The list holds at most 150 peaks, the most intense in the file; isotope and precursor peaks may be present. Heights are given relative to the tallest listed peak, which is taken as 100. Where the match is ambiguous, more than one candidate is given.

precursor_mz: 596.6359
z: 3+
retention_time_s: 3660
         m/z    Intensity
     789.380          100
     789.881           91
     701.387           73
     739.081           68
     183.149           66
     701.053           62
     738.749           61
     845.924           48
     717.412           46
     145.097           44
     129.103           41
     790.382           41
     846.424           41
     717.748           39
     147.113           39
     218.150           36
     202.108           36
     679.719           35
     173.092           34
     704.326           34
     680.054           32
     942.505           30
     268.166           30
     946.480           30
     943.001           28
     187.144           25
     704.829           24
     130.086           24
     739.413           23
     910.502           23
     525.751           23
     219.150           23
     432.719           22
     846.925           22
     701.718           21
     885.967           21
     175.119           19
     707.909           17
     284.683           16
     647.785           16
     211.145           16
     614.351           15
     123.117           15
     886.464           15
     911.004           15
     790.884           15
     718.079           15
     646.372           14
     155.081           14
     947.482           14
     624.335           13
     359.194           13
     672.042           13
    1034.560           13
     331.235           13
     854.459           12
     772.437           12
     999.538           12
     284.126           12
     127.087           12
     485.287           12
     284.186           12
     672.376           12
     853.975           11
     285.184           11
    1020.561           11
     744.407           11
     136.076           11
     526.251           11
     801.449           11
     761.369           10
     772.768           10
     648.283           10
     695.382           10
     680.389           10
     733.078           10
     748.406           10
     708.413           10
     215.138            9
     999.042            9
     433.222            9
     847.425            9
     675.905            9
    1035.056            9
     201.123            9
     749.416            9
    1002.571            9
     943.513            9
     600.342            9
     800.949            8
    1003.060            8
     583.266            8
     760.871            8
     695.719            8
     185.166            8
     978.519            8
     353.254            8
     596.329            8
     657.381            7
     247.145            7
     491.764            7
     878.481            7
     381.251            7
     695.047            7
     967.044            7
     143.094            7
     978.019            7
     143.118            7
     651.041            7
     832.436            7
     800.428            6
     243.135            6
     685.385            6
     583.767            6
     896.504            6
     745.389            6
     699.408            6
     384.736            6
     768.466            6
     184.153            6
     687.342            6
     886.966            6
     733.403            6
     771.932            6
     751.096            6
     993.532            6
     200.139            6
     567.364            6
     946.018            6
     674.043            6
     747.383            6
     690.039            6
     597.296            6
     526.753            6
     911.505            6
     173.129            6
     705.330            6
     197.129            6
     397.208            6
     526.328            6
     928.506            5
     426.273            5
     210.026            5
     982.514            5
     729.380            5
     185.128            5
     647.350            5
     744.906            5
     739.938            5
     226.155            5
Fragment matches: 175.119 y1 +R, 432.719 y6(2+), 525.751 y8(2+) +AD, 583.266 y9(2+) +D, 647.785 y10(2+) +E, 704.326 y11(2+) +L, 760.871 y12(2+) +L, 789.380 y13(2+) +G, 845.924 y14(2+) +L, 211.145 b2 +PL, 268.166 b3 +G, 381.251 b4 +L, 433.222 y3-H2O, 183.149 a2, 353.254 a4, 184.153 a2+i, 526.251 y8(2+)+i, 526.753 y8(2+)+2i, 583.767 y9(2+)+i, 648.283 y10(2+)+i, 704.829 y11(2+)+i, 705.330 y11(2+)+2i, 761.369 y12(2+)+i, 789.881 y13(2+)+i, 790.382 y13(2+)+2i, 790.884 y13(2+)+3i, 846.424 y14(2+)+i, 846.925 y14(2+)+2i, 847.425 y14(2+)+3i
Call: PLGLLEDADQERFER (confidence 99%)
PTMs: none; Formula: C77H122N22O27; Monoisotopic mass: 1786.8850 Da; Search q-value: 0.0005; Neutral mass: 1786.886 Da; Specificity: one end was not made by the enzyme; Residues the ladder does not order: A8-D9, Q10-E14

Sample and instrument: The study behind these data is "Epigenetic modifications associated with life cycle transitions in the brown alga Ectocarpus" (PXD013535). The sample was sourced from Ectocarpus siliculosus. Recorded for this sample: strain: Ec32; material: histones from isolated nuclei; extract: acid-extracted histones, SDS-PAGE gel band, protease digest. The proteins were cleaved with trypsin. MS2 spectra: HCD, acquired on Q Exactive HF-X.